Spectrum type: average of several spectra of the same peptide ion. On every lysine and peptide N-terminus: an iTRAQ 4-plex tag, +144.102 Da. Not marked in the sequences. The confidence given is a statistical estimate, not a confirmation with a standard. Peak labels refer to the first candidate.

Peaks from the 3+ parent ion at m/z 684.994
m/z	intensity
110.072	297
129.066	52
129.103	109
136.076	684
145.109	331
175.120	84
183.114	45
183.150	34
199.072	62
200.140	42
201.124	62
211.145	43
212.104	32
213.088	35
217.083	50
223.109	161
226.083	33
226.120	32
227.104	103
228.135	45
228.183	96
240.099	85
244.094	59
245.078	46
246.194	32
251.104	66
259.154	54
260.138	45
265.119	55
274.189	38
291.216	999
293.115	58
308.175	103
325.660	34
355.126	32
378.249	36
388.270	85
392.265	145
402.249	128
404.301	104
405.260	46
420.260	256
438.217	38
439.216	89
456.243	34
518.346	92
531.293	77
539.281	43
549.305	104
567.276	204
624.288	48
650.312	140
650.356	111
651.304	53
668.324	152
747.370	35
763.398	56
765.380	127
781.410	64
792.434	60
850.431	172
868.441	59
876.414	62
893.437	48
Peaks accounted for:
291.216  y1 +K
420.260  y2 +E
549.305  y3 +E
650.356  y4 +T
765.380  y5 +D
893.437  y6 +Q
308.175  b1 +Y
439.216  b2 +M
567.276  b3 +Q
668.324  b4 +T
781.410  b5 +L
868.441  b6 +S
274.189  y1-NH3
402.249  y2-H2O
531.293  y3-H2O
747.370  y5-H2O
876.414  y6-NH3
438.217  y6-H2O 2+
650.312  b4-H2O
763.398  b5-H2O
850.431  b6-H2O
539.281  a3
183.114  LS-H2O internal
199.072  DT-H2O internal
201.124  LS internal
217.083  DT internal
223.109  SY-CO internal
244.094  QD internal
251.104  SY internal
265.119  YE-CO internal
293.115  YE internal
136.076  imm(Y)
145.109  cleaved tag
651.304  b4-H2O isotope
Sequences that fit:
1) YMQTLSYEQDTEEK 0.99
Molecular formula: C83[13C]6H137N19[15N]2O32S
Matched intensity: 70%
Bonds covered: 12 of 13
Order not shown by the fragments: Y7-E8

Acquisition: The sample was obtained from Plasmodium falciparum. Peptide fragmentation: HCD.